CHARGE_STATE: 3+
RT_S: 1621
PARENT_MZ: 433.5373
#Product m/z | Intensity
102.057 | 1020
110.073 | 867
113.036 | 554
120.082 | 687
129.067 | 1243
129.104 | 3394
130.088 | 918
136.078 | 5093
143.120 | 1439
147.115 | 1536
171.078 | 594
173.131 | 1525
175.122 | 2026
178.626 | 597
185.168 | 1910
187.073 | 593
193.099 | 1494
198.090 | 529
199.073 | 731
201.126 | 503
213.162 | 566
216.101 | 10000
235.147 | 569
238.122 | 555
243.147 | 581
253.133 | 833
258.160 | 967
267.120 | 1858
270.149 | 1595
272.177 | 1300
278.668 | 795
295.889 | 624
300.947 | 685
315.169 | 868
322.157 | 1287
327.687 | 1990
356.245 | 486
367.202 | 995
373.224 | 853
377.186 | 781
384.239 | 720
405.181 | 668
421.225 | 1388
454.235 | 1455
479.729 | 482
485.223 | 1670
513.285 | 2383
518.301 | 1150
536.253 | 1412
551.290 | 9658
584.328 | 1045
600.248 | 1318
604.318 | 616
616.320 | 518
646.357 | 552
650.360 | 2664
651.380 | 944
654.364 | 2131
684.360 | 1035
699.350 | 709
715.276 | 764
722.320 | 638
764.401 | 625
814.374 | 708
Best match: GGRIEADDYM[Oxidation]R
Match confidence: confident
Not ruled out: n/a
Mods: oxidation on M10 | Elemental formula: C52H83N17O20S | Monoisotopic mass: 1297.5721 Da | Bonds covered: 8 of 10
Ions assigned: 102.057 [imm E], 136.078 [b3++], 175.122 [y1+], 258.160 [y2-CH4SO+], 322.157 [y2+], 356.245 [a4+], 384.239 [b4+], 421.225 [y3-CH4SO+], 485.223 [y3+], 513.285 [b5+], 536.253 [y4-CH4SO+], 584.328 [b6+], 600.248 [y4+], 699.350 [b7+], 715.276 [y5+], 722.320 [y6-CH4SO+], 814.374 [b8+]

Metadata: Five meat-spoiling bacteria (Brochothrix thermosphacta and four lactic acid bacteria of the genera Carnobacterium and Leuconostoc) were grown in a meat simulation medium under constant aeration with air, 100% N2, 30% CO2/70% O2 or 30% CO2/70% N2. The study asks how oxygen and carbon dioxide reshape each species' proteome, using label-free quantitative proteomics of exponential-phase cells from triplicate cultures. Sample conditions: material: bacterial cells; medium: meat simulation medium; time: exponential growth phase. The proteins underwent trypsin digestion. Fragmentation: HCD; instrument: Q Exactive HF-X.